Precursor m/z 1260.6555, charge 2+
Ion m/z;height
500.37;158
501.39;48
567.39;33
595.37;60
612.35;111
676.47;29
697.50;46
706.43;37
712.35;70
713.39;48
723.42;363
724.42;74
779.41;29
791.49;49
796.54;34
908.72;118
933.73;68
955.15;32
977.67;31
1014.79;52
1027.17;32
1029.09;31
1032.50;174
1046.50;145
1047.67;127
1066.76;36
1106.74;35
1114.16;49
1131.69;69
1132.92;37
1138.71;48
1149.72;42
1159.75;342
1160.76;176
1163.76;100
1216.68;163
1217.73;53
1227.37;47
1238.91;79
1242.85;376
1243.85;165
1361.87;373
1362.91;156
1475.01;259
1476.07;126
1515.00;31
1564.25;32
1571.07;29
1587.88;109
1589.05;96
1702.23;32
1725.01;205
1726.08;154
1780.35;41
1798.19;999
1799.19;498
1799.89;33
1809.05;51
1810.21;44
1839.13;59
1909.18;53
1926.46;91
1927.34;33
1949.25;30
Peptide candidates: {"MYYHQPLLLTPGPTPVPDAIMR[Label:13C(6)15N(4)]": "99%"}
Modified residues: a heavy SILAC label on R22
Theoretical neutral mass: 2519.2944 Da
Share of listed intensity explained: 73%
Bond coverage: 11 of 21
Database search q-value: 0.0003
From protein: Aminotransferase, class V (NWMN_1616, A0A0H3K8Z8)
Protein positions: 1-22
Organism: Staphylococcus aureus
Measured neutral mass: 2519.296 Da
Interpreted peaks:
y4 500.37
y6 +PD 712.35
y8 +PV 908.72
y10 +PT 1106.74
y11 +G 1163.76
y13 +TP 1361.87
y14 +L 1475.01
y15 +L 1587.88
y17 +PL 1798.19
y18 +Q 1926.46
y19^2 +H 1032.50
b4 595.37
b5 +Q 723.42
b7 +PL 933.73
b8 +L 1046.50
b9 +L 1159.75
b16 1809.05
y15-17 1571.07
y18-17 1909.18
b5-17 706.43
b10-18 1242.85
a4 567.39
a9 1131.69
y4 iso1 501.39
b5 iso1 724.42
b9 iso1 1160.76
y13 iso1 1362.91
y14 iso1 1476.07
y15 iso1 1589.05
y17 iso1 1799.19
b16 iso1 1810.21
y18 iso1 1927.34

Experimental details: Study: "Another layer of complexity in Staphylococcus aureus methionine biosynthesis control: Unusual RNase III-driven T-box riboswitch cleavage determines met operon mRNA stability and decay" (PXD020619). The sample originates from Staphylococcus aureus subsp. aureus str. Newman. Recorded for this sample: strain: Newman; material: cells; medium: chemically defined medium without methionine; treatment: methionine addition after methionine deprivation; dose: 10 mM methionine. Proteins were cut into peptides with trypsin. Fragments were measured at unit resolution, so match them within 0.5 m/z.